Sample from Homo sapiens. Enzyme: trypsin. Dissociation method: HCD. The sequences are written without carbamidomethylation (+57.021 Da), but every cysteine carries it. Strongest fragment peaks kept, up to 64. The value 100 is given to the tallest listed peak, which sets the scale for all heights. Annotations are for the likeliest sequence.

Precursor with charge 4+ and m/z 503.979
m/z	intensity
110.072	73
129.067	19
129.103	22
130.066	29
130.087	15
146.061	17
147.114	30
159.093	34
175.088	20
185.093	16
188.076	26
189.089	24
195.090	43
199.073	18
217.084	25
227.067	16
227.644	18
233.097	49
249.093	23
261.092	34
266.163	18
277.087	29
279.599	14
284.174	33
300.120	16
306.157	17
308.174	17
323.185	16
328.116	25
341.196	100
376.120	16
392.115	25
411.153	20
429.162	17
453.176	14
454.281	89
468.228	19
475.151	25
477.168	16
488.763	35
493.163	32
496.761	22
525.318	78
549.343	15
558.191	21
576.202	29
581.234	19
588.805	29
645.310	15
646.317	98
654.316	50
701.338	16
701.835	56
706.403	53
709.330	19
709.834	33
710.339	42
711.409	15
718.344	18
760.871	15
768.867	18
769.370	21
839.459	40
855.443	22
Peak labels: 147.114 [y1]; 284.174 [y2]; 341.196 [y3]; 454.281 [y4]; 227.644 [y4^2]; 525.318 [y5]; 839.459 [y8]; 488.763 [y9^2]; 588.805 [y11^2]; 646.317 [y12^2]; 760.871 [y14^2]; 277.087 [b2]; 392.115 [b3]; 493.163 [b4]; 129.103 [y1-H2O]; 130.087 [y1-NH3]; 266.163 [y2-H2O]; 323.185 [y3-H2O]; 701.338 [y13-H2O^2]; 701.835 [y13-NH3^2]; 328.116 [b3-CH4SO]; 429.162 [b4-CH4SO]; 475.151 [b4-H2O]; 576.202 [b5-H2O]; 249.093 [a2]; 129.067 [int(GA)]; 189.089 [int(DT-CO)]; 195.090 [int(HG)]; 199.073 [int(DT-H2O)]; 217.084 [int(DT)]; 308.174 [int(LGH)]; 453.176 [int(DAEH)]; 110.072 [imm. H]; 159.093 [imm. W]
Putative IDs: {"M(+15.99)EDTTQDAEHGAWALGHK": "99%"}
PTMs: oxidation on M1
Molecular formula: C84H125N25O31S
Bond coverage: 12 of 17
Protein's organism: Homo sapiens
Neutral mass: 2011.887 Da
Residues the ladder does not order: M1-E2, T5-Q6, A8-E9, G11-W13